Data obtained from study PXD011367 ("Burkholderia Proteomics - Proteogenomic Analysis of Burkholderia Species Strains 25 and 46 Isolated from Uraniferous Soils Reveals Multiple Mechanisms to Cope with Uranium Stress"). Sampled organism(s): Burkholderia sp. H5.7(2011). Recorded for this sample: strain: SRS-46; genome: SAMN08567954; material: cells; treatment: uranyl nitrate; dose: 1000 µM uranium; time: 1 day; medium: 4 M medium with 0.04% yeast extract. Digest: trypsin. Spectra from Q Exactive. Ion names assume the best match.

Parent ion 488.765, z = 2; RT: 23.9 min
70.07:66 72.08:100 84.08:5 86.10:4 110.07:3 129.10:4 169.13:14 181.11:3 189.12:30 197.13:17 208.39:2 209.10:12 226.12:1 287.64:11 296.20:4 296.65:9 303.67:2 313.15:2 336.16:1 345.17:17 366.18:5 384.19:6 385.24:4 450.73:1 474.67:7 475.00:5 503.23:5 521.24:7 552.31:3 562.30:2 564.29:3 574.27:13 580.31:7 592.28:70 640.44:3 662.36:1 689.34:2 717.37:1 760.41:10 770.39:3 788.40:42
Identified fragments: 189.12 is y2+ +VA | 385.24 is y4+ +PV | 209.10 is b2+ +HA | 521.24 is b6+ | 592.28 is b7+ +A | 296.65 is b7++ | 689.34 is b8+ +P | 345.17 is b8++ | 788.40 is b9+ +V | 503.23 is b6-H2O+ | 574.27 is b7-H2O+ | 287.64 is b7-H2O++ | 336.16 is b8-H2O++ | 770.39 is b9-H2O+ | 181.11 is a2+ | 564.29 is a7+ | 760.41 is a9+ | 169.13 is PV-CO internal | 197.13 is PV internal | 226.12 is PAG internal | 296.20 is PVV internal | 313.15 is PAGS internal | 384.19 is PAGSA internal | 70.07 is imm. P | 72.08 is imm. V | 110.07 is imm. H
Call: HAPAGSAPVVA [0.99]
PTMs: none
Intensity explained: 90%
Bonds covered: 5 of 10
Measured neutral mass: 975.515 Da
Residues whose order the peaks leave open: H1-A2, P3-S6, V10-A11